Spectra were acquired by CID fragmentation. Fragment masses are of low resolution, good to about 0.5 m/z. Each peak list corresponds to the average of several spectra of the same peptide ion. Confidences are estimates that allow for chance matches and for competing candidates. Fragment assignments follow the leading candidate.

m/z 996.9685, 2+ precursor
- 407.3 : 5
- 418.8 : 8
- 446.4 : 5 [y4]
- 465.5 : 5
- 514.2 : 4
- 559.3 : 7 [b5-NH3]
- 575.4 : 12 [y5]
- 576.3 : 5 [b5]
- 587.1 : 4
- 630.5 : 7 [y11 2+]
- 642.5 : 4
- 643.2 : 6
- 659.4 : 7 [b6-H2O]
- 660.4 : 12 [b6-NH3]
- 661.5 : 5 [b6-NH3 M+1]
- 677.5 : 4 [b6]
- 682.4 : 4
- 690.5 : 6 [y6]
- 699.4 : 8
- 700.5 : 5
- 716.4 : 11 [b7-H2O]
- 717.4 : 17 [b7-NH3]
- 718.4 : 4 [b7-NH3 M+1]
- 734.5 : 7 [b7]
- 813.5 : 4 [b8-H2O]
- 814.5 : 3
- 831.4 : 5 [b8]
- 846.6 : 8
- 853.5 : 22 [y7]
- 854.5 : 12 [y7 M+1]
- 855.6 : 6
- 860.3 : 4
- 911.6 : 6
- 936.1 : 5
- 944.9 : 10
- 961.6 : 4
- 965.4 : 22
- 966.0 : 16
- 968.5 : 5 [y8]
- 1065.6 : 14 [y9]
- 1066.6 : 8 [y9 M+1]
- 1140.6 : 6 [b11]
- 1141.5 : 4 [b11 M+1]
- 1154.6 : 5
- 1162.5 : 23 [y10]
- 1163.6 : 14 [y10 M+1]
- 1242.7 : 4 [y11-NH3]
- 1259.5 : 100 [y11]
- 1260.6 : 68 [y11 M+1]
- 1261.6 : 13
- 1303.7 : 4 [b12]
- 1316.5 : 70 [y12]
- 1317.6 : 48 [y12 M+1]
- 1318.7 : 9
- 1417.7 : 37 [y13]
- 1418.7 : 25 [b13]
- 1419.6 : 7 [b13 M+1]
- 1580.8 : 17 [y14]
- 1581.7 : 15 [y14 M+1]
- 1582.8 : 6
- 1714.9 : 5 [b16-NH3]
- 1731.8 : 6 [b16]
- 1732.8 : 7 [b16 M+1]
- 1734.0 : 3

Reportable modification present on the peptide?
The answer is no.

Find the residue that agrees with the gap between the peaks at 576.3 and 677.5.
Peak-to-peak difference 101.2; matches threonine (T), residue mass 101.0.

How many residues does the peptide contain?
18 amino acid residues.

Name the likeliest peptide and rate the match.
GNLQYTGPPPDYDEAIRS [99%]

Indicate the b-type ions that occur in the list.
b5, b6, b7, b8, b11, b12, b13 and b16.

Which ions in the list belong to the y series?
y4, y5, y6, y7, y8, y9, y10, y11, y12, y13 and y14.

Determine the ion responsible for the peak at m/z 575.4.
Identity of m/z 575.4: y5 - the last 5 residues (EAIRS), charge 1+.

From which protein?
Uncharacterized membrane protein C24H6.13 (SPAC24H6.13, Q09766), residues 854 to 871.